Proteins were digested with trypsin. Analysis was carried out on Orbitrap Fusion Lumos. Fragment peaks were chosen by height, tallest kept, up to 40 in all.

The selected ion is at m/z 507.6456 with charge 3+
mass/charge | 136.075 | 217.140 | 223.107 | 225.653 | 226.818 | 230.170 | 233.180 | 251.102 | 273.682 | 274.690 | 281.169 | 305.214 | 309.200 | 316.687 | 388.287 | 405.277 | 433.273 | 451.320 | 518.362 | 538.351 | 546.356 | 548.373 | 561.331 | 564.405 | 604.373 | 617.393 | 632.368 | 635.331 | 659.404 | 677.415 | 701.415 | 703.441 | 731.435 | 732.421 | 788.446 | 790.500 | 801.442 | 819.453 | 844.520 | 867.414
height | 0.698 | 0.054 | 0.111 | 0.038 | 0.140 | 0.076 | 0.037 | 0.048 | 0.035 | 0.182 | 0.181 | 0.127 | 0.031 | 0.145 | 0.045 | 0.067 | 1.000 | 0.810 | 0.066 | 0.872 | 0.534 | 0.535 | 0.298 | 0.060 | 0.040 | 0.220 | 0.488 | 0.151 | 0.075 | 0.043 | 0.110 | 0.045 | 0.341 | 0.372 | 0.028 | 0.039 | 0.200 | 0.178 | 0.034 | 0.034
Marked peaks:
451.320 y1
548.373 y2
274.690 y2 2+
677.415 y3
790.500 y4
433.273 b1
561.331 b2
632.368 b3
731.435 b4
844.520 b5
659.404 y3-H2O
405.277 a1
604.373 a3
703.441 a4
305.214 cleaved tag
Call: [TMTpro]-QQAVIEPK[TMTpro] 99%
Explained intensity: 48%
Bonds covered: 7 of 7
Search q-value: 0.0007
Observed mass: 1519.915 Da
Likely interfering peptide: [TMTpro]-QLADSYSK[TMTpro], charge 3, m/z 507.29; its peaks: y2 538.351, b2 546.356, b3 617.393, y3 701.415, b4 732.421, y4 788.446, b5 819.453